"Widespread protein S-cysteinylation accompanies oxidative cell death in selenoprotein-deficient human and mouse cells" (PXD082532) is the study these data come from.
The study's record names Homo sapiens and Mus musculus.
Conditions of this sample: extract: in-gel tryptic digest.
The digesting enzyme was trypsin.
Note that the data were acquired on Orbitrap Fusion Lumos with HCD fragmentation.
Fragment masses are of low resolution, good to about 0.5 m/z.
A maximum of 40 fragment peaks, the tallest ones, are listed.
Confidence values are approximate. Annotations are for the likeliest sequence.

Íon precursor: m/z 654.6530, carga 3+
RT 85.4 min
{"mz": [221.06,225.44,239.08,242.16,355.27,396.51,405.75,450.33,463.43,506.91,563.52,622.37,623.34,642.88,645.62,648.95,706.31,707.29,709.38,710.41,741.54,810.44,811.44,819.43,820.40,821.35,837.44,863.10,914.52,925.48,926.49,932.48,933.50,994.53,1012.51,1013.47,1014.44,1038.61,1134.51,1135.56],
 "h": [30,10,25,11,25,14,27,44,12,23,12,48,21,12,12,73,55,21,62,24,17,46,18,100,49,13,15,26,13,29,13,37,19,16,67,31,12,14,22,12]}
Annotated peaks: y3+ (450.33), y5+ (622.37), y6+ (709.38), y6++ (355.27), y7+ (810.44), y7++ (405.75), y8+ (925.48), y8++ (463.43), y9+ (1012.51), y9++ (506.91), y10++ (563.52), y13++ (741.54), b2+ (239.08), b7+ (837.44), y9-H2O+ (994.53), b2-H2O+ (221.06), b6-H2O+ (706.31), b7-H2O+ (819.43), b8-H2O+ (932.48), prec-H2O+++ (648.95), y5+ iso1 (623.34), y6+ iso1 (710.41), y7+ iso1 (811.44), b7-H2O+ iso1 (820.40), y8+ iso1 (926.49), b8-H2O+ iso1 (933.50), y9+ iso1 (1013.47)
Sequence: TDLEKDIISDTSGDFRK plus a sodium ion in place of a proton (+21.982 Da), site not determined 0.90